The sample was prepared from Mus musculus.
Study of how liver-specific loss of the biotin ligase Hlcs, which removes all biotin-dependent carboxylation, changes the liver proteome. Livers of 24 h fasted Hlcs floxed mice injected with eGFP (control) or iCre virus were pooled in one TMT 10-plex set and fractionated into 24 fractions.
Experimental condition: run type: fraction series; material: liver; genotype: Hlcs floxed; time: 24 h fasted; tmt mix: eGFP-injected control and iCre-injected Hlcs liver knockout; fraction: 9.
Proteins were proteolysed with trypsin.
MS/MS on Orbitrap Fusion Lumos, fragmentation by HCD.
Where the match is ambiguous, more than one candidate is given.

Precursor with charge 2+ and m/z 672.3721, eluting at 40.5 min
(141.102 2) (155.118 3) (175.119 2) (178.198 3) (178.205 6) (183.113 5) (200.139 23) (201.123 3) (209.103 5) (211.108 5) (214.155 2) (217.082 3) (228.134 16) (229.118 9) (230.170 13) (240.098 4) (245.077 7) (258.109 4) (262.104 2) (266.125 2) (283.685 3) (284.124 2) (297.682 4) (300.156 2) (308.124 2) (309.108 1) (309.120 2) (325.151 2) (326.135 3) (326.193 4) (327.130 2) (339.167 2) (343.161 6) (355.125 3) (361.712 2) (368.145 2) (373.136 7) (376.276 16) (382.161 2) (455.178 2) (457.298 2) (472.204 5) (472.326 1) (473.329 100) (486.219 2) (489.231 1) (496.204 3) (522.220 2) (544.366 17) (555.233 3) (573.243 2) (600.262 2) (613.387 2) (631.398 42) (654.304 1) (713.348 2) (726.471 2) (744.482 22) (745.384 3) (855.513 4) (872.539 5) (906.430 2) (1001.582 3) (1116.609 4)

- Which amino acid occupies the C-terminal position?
  Lysine, i.e. K.

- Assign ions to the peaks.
  473.329 [y2], 631.398 [y4], 200.139 [a2], 744.482 [y5], 544.366 [y3], 376.276 [y1], 228.134 [b2], 230.170 [tag ion], 229.118 [internal LD], 245.077 [internal DE], 373.136 [internal DEQ], 343.161 [b3], 872.539 [y6], 472.204 [b4], 211.108 [b2-NH3], 183.113 [internal LS-H2O], 1116.609 [y8], 258.109 [internal EQ], 240.098 [internal EQ-H2O], 855.513 [y6-NH3], 1001.582 [y7], 326.135 [b3-NH3], 217.082 [internal DE-CO], 355.125 [internal DEQ-H2O], 201.123 [internal LS], 486.219 [internal LDEQ], 325.151 [b3-H2O], 613.387 [y4-H2O], 726.471 [y5-H2O], 455.178 [b4-NH3], 600.262 [b5], 713.348 [b6]

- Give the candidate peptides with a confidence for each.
  NLDEQLSAPK[TMT6plex]
How sure: 0.99

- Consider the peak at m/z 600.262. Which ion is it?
  You are looking at b5 at m/z 600.262, which corresponds to the first 5 residues (NLDEQ), charge 1+.

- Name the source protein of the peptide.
  CCR4-NOT transcription complex subunit 1 (Cnot1, Q6ZQ08), residues 1310 to 1319.

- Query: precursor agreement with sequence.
  Calculation gives m/z 672.3720, hence an error of +0.1 ppm.